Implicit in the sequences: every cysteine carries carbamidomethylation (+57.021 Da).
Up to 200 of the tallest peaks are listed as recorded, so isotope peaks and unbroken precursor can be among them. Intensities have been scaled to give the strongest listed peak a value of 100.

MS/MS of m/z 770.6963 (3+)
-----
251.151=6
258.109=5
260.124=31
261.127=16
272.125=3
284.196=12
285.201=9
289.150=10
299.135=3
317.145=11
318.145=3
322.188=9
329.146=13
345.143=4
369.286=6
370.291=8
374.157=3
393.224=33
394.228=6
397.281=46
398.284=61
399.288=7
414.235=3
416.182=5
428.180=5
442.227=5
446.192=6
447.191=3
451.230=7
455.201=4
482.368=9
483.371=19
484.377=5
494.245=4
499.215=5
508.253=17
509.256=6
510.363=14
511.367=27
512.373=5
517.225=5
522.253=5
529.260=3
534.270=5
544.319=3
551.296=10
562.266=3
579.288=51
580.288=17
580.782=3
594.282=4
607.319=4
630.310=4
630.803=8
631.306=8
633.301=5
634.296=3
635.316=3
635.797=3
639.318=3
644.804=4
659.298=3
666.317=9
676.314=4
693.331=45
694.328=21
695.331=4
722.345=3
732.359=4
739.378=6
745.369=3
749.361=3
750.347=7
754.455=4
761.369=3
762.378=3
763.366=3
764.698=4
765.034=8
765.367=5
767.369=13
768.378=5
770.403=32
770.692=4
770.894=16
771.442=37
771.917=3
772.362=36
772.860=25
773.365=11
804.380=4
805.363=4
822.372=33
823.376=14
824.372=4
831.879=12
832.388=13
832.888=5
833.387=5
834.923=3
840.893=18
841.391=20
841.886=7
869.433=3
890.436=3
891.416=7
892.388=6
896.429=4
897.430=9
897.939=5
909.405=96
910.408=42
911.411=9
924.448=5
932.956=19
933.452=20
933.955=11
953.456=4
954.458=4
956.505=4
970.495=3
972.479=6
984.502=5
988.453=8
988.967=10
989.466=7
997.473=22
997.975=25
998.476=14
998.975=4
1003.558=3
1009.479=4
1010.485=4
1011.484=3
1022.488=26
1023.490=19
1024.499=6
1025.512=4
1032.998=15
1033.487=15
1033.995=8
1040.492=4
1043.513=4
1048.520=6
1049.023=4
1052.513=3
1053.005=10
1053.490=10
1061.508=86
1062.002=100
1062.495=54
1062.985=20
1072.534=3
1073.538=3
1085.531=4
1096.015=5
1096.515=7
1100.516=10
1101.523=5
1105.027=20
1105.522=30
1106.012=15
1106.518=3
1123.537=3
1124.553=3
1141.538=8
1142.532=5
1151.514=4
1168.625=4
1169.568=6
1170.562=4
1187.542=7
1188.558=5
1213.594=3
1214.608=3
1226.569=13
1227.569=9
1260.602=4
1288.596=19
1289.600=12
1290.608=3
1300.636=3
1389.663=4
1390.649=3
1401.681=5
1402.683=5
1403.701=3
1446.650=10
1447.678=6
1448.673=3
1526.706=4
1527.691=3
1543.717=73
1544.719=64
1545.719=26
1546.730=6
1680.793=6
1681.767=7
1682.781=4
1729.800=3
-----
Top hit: TSGAEAIHPGYGFLSENADFAR
Confidence: 99%
Chemical formula: C102H148N28O34 | Monoisotopic mass: 2309.0713 Da | Share of listed intensity explained: 67% | Bonds covered: 19 of 21 | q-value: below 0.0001 | Neutral mass: 2309.067 Da | Order not fixed by the main ion series: F20-R22
Fragment ions: 251.151 = internal-IH, 258.109 = internal-GAE, 272.125 = internal-AEA, 289.150 = a4, 299.135 = b4-H2O, 317.145 = b4, 318.145 = internal-PGY, 322.188 = internal-AIH, 329.146 = internal-GAEA, 345.143 = internal-SGAE, 393.224 = y3, 394.228 = y3 isotope, 428.180 = b5-H2O, 446.192 = b5, 447.191 = b5 isotope, 451.230 = internal-EAIH, 455.201 = y8++, 499.215 = b6-H2O, 508.253 = y4, 509.256 = y4 isotope, 517.225 = b6, 562.266 = y5-NH3, 579.288 = y5, 580.288 = y5 isotope, 630.310 = b7, 635.316 = internal-PGYGFL, 635.797 = b13-H2O++, 644.804 = b13++, 676.314 = y6-NH3, 693.331 = y6, 694.328 = y6 isotope, 695.331 = y6 2nd isotope, 739.378 = a8, 749.361 = b8-H2O, 763.366 = y14-H2O++, 764.698 = prec-H2O+++, 765.034 = prec-NH3+++, 765.367 = prec-NH3+++ isotope, 767.369 = b8, 768.378 = b8 isotope, 770.692 = prec+++, 772.362 = y14++, 772.860 = y14++ isotope, 773.365 = y14++ 2nd isotope, 822.372 = y7, 823.376 = y7 isotope, 824.372 = y7 2nd isotope, 831.879 = y15-H2O++, 832.388 = y15-NH3++, 832.888 = y15-NH3++ isotope, 833.387 = y15-NH3++ 2nd isotope, 840.893 = y15++, 841.391 = y15++ isotope, 841.886 = y15++ 2nd isotope, 892.388 = y8-NH3, 897.430 = y16++, 897.939 = y16++ isotope, 909.405 = y8, 910.408 = y8 isotope, 911.411 = y8 2nd isotope, 924.448 = y17-NH3++, 932.956 = y17++, 933.452 = y17++ isotope, 933.955 = y17++ 2nd isotope, 988.967 = y18-NH3++, 989.466 = y18-NH3++ isotope, 997.473 = y18++, 997.975 = y18++ isotope, 998.476 = y18++ 2nd isotope, 998.975 = y18++ 3rd isotope, 1022.488 = y9, 1023.490 = y9 isotope, 1024.499 = y9 2nd isotope, 1032.998 = y19++, 1052.513 = y20-H2O++, 1053.005 = y20-NH3++, 1061.508 = y20++, 1062.002 = y20++ isotope, 1062.495 = y20++ 2nd isotope, 1096.015 = y21-H2O++, 1096.515 = y21-H2O++ isotope, 1105.027 = y21++, 1105.522 = y21++ isotope, 1141.538 = b12, 1142.532 = b12 isotope, 1169.568 = y10, 1170.562 = y10 isotope, 1226.569 = y11, 1227.569 = y11 isotope, 1260.602 = a13, 1288.596 = b13, 1289.600 = b13 isotope, 1290.608 = b13 2nd isotope, 1389.663 = y12, 1401.681 = b14, 1402.683 = b14 isotope, 1446.650 = y13, 1526.706 = y14-NH3, 1543.717 = y14, 1544.719 = y14 isotope, 1545.719 = y14 2nd isotope, 1546.730 = y14 3rd isotope, 1680.793 = y15

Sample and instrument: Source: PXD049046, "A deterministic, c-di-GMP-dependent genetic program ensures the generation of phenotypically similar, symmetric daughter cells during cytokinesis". The sample was taken from Myxococcus xanthus. Cells with biotin 100 µM and cephalexin 35 µg/ml for 4 h; RIPA lysis, streptavidin bead enrichment, on-bead trypsin digest, C18 desalting; nanoLC C18 40 min gradient, Orbitrap Exploris 480, data-dependent acquisition. Conditions of this sample: material: cells; treatment: biotin 100 µM and cephalexin 35 µg/ml; time: 4 h; medium: 1% CTT liquid medium; extract: streptavidin enrichment of biotinylated proteins, on-bead tryptic digest. Digestion was done with trypsin. Instrument = Orbitrap Exploris 480; fragmentation = HCD.